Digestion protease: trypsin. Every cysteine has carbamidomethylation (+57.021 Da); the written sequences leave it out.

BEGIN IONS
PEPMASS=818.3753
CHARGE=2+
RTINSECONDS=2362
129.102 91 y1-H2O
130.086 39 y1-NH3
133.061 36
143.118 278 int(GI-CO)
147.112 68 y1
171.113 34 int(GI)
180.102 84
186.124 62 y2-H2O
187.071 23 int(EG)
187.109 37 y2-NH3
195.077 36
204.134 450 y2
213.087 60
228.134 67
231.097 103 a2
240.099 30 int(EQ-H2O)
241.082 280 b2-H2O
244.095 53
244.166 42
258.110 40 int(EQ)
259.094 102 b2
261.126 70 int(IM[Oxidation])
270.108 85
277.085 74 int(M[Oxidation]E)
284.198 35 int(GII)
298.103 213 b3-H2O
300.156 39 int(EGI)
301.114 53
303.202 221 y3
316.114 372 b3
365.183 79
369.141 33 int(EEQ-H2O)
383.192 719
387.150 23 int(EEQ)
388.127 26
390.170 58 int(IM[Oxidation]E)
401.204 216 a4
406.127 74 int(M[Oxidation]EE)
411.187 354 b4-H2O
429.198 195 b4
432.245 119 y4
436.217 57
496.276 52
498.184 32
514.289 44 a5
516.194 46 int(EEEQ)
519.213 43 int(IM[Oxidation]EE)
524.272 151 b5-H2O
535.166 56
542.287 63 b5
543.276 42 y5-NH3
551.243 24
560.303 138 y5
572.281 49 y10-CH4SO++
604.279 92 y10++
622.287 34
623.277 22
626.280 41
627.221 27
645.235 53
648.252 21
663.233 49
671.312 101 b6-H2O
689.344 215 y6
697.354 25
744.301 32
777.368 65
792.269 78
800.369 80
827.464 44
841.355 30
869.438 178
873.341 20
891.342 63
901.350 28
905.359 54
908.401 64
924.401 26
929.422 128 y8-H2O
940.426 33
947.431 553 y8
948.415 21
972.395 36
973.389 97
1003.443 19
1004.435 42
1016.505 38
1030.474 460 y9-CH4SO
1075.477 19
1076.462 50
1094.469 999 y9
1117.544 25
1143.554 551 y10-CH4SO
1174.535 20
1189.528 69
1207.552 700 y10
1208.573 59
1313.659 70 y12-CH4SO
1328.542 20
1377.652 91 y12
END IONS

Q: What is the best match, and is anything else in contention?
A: EEGIIM[Oxidation]EEEQEVGK - confident, 99%

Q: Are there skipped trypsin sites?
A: No missed sites.

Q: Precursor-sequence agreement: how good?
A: By calculation the m/z is 818.3745, which means an error of +0.9 ppm.

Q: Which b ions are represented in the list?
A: b2, b3, b4 and b5.